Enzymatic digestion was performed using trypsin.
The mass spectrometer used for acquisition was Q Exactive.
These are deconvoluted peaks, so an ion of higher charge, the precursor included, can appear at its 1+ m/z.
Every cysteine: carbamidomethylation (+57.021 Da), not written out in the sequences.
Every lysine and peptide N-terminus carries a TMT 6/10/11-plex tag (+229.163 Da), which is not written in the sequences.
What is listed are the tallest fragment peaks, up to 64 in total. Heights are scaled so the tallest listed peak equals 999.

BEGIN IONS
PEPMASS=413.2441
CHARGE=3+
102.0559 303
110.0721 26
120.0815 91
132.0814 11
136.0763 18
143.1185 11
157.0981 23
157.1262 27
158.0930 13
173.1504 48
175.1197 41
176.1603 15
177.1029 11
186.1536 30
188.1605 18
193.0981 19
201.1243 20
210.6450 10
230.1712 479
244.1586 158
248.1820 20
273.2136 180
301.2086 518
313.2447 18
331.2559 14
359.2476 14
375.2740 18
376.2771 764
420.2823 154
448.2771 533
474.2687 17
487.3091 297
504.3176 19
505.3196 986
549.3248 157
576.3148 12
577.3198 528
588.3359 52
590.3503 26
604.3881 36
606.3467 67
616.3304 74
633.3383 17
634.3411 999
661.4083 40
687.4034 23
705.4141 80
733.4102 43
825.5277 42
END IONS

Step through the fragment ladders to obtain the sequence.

A precursor at m/z 413.2441 with charge 3+ means a neutral mass of 1236.710 Da.

y fragments, read from the C-terminus, starting with one water and one proton (19.018):
y1 376.2771: +357.2593 = K(+229.16)
y2 505.3196: +129.0425 = E
y3 604.3881: +99.0685 = V
y4 661.4083: +57.0202 = G
From the final y ion to the full peptide (MH+): 576.31 = residues left unassigned

b series, read from the N-terminus, beginning at a proton (1.007):
b1 301.2086: +300.2013 = A with the terminal +229.16
b2 448.2771: +147.0685 = F
b3 577.3198: +129.0427 = E
b4 634.3411: +57.0213 = G
b5 733.4102: +99.0691 = V
The gap from the last b ion to the whole peptide (MH+, less water) is 486.30, which corresponds to a mass that would fit E + K(+229.16)

The matched sequence, AFEGVEK, has a theoretical mass of 1236.712 Da.

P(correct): 99%
Ion assignments: 376.2771: y1 | 505.3196: y2 | 604.3881: y3 | 661.4083: y4 | 301.2086: b1 | 448.2771: b2 | 577.3198: b3 | 634.3411: b4 | 733.4102: b5 | 359.2476: y1-NH3 | 487.3091: y2-H2O | 244.1586: y2-H2O++ | 616.3304: b4-H2O | 273.2136: a1 | 420.2823: a2 | 549.3248: a3 | 606.3467: a4 | 705.4141: a5 | 157.0981: internal GV | 102.0559: imm(E) | 120.0815: imm(F) | 230.1712: cleaved tag